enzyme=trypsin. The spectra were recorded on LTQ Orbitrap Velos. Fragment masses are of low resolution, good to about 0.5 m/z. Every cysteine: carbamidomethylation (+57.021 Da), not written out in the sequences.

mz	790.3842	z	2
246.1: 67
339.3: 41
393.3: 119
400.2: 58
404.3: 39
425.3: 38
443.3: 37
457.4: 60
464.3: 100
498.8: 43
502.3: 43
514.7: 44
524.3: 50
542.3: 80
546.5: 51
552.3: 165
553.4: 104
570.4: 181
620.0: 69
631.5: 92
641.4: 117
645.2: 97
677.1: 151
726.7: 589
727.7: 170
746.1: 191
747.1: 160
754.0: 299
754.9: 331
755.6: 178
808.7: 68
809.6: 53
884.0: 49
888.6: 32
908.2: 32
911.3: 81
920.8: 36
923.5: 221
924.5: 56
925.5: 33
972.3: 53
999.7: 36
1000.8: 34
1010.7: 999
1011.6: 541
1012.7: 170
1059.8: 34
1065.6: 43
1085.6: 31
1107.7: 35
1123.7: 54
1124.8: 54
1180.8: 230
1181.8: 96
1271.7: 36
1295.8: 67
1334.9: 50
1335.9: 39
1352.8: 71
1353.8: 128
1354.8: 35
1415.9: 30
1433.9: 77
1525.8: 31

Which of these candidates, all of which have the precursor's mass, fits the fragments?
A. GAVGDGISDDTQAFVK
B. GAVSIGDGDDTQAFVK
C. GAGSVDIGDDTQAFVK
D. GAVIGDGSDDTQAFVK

Answer: A (GAVGDGISDDTQAFVK). Ion matches (b and y): 17 for A, 10 for B, 8 for C and 13 for D.

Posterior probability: 99%
Peak assignments: 246.1 [y2], 393.3 [y3], 400.2 [b5], 457.4 [b6], 464.3 [y4], 542.3 [a7], 552.3 [b7-H2O], 570.4 [b7], 677.1 [y13++], 726.7 [y14++], 923.5 [y8], 924.5 [y8 iso1], 1010.7 [y9], 1011.6 [y9 iso1], 1123.7 [y10], 1180.8 [y11], 1181.8 [y11 iso1], 1295.8 [y12], 1352.8 [y13], 1415.9 [b15-H2O]